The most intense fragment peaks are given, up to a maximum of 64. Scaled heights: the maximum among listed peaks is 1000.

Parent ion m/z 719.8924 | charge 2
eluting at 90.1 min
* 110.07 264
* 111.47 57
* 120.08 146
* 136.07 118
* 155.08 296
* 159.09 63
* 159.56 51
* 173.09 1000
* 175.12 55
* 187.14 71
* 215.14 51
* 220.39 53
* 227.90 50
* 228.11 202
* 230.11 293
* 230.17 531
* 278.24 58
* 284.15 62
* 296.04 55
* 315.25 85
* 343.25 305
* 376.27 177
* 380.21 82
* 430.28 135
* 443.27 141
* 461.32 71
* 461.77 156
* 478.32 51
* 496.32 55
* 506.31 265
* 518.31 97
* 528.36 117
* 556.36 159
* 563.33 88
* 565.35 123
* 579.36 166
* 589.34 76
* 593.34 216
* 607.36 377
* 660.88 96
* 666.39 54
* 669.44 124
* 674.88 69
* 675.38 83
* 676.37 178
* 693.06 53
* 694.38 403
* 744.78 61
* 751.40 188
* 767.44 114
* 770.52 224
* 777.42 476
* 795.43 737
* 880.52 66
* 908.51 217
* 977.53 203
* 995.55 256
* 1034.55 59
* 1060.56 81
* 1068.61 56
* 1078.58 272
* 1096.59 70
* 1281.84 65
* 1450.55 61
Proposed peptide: [TMT6plex]-LSYTTISTLGPG
Probability: 0.99
Precursor mass error: -15.0 ppm
Matched intensity: 59%
Bonds covered: 10 of 11
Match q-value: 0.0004
Protein's organism: Mus musculus
Order taken from the database: P11-G12
Peak identities: {"Y immonium": 136.07, "y2-H2O": 155.08, "y2": 173.09, "int. TI-CO": 187.14, "int. TI": 215.14, "y3": 230.11, "intact tag": 230.17, "a1": 315.25, "b1": 343.25, "b2": 430.28, "a3": 565.35, "b3": 593.34, "a4": 666.39, "b4-H2O": 676.37, "b4": 694.38, "a5": 767.44, "b5-H2O": 777.42, "b5": 795.43, "a6": 880.52, "b6": 908.51, "b7-H2O": 977.53, "b7": 995.55, "b8-H2O": 1078.58, "b8": 1096.59}

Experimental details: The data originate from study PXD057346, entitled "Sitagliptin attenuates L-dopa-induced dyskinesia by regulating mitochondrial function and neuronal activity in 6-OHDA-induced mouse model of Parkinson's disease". The sample under study is from Mus musculus. The sample: run type: fraction series; material: striatum; mixed conditions: vehicle + L-dopa and sitagliptin + L-dopa; fraction: fraction 11. Digestion of the proteins employed trypsin. Spectra from Orbitrap Exploris 240, fragmentation method HCD.